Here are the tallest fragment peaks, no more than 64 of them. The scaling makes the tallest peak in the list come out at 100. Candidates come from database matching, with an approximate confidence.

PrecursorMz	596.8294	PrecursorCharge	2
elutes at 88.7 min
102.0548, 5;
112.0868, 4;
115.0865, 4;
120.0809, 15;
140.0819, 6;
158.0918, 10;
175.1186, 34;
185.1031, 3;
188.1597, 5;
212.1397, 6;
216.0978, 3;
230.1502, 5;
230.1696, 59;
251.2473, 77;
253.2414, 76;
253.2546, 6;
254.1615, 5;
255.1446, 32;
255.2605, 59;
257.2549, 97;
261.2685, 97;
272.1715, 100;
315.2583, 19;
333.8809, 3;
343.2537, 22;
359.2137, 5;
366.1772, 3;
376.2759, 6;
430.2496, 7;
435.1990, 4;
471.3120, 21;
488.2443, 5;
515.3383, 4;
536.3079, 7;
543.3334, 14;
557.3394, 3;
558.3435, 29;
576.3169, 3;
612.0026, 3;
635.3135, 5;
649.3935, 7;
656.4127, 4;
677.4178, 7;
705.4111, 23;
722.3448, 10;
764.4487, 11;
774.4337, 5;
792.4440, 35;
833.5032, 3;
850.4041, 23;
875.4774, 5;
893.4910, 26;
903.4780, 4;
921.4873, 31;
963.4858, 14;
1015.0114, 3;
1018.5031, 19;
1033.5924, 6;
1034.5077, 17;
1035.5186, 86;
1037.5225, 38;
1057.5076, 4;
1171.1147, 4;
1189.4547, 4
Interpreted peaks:
175.1186 y1
272.1715 y2
488.2443 y4
635.3135 y5
722.3448 y6
850.4041 y7
343.2537 b1
471.3120 b2
558.3435 b3
705.4111 b4
792.4440 b5
921.4873 b6
158.0918 y1-NH3
254.1615 y2-H2O
255.1446 y2-NH3
774.4337 b5-H2O
903.4780 b6-H2O
315.2583 a1
677.4178 a4
764.4487 a5
893.4910 a6
102.0548 imm. E
112.0868 imm. R-NH3
120.0809 imm. F
230.1696 intact tag
First choice: [TMT6plex]-LQSFSEPR
Confidence: very strong
Molecular formula: C50[13C]4H86N13[15N]O16; Intensity explained: 43%; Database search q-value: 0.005; Observed mass: 1191.644 Da; Stretches of unproven order: none

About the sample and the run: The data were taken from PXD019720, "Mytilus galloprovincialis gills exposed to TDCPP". Sampled organism(s): Mytilus galloprovincialis. The sample: run type: fraction series; material: gills; mixed conditions: control, solvent control (acetone) and TDCPP 10 µg/L at 7 and 28 days; extract: high pH reversed-phase peptide fraction; fraction: fraction 5. The digest was prepared with trypsin. Acquired on LTQ Orbitrap Elite.